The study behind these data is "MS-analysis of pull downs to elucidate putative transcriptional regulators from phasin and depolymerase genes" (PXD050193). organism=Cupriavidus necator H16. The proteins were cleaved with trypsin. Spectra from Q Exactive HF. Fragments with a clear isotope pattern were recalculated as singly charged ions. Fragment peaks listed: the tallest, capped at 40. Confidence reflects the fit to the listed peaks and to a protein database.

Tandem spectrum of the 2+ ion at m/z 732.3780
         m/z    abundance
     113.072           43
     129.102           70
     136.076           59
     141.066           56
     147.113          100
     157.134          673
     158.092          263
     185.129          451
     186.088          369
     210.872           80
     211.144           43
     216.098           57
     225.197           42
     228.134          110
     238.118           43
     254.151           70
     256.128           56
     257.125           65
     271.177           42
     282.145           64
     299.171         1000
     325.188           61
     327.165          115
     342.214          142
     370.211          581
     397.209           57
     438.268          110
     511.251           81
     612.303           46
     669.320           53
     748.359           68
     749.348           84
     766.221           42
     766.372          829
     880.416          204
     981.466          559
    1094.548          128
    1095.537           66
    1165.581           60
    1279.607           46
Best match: ALNAITNPGTNSYK
Confidence: near certain
Mods: none
Molecular formula: C63H102N18O22
Cleavages seen: 11 of 13
Precursor neutral mass: 1462.741 Da
Peak labels:
  299.171 b3
  766.372 y7
  157.134 a2
  370.211 b4
  981.466 y9
  185.129 b2
  186.088 int NA
  158.092 int NA-CO
  880.416 y8
  342.214 a4
  1094.548 y10
  228.134 int LN
  147.113 y1
  749.348 y7-NH3
  511.251 y4
  129.102 y1-H2O
  748.359 y7-H2O
  282.145 b3-NH3
  1165.581 y11
  136.076 imm Y
  397.209 y3
  216.098 int TN
  256.128 int PGT
  669.320 y6
  612.303 y5
  238.118 int PGT-H2O
  271.177 a3